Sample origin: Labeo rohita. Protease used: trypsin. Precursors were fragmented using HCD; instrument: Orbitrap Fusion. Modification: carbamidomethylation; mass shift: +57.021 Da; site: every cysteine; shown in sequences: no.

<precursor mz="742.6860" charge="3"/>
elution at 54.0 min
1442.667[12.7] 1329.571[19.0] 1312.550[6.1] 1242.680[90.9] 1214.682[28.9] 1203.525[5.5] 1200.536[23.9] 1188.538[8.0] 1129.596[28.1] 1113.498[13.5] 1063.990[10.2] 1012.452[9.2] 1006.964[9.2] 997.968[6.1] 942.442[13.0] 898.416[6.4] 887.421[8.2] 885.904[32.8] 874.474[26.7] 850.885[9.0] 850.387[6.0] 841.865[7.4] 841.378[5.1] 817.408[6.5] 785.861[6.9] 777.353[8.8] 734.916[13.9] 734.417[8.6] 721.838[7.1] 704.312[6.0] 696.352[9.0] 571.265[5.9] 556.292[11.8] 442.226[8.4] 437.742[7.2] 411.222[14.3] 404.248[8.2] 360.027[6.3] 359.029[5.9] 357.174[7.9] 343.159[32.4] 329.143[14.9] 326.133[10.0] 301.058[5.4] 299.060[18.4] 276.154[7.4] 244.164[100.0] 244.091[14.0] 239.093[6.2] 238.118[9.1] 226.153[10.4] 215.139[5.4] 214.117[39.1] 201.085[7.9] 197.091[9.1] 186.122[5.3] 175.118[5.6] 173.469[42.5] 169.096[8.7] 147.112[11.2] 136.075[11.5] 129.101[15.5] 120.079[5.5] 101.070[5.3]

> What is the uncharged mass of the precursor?
From (m/z − 1.00728) × 3 we get 2225.036 Da.

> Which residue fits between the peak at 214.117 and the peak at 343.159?
Taking the difference yields 129.042, in agreement with glutamate (E), residue mass 129.043.

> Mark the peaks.
immonium Q at 101.070, y1-H2O+ at 129.101, immonium Y at 136.075, y1+ at 147.112, a2+ at 186.122, b2-NH3+ at 197.091, b2+ at 214.117, y2+ at 276.154, b3-NH3+ at 326.133, internal-AEQ at 329.143, b3+ at 343.159, internal-NEI at 357.174, y3+ at 404.248, internal-IAEQ at 442.226, y5+ at 696.352, y12++ at 721.838, y13-NH3++ at 777.353, y13++ at 785.861, y14-H2O++ at 841.378, y14-NH3++ at 841.865, y14++ at 850.387, y14++ iso1 at 850.885, y15++ at 885.904, y7+ at 898.416, y16++ at 942.442, y17-H2O++ at 997.968, y17++ at 1006.964, y8+ at 1012.452, y18++ at 1063.990, y9+ at 1113.498, y10+ at 1200.536, y11-NH3+ at 1312.550, y11+ at 1329.571, y12+ at 1442.667

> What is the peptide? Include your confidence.
VNEIAEQLESTNSDYEKEK
Confidence: 0.99

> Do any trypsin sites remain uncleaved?
missed=1; after K17.

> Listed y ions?
y1, y2, y3, y5, y7, y8, y9, y10, y11, y12, y13, y14, y15, y16, y17 and y18.

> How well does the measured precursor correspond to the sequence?
The theoretical m/z is 742.6851, which gives an error of +1.2 ppm.

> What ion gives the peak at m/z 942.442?
It is y16++ at m/z 942.442: the last 16 residues (IAEQLESTNSDYEKEK), charge 2+.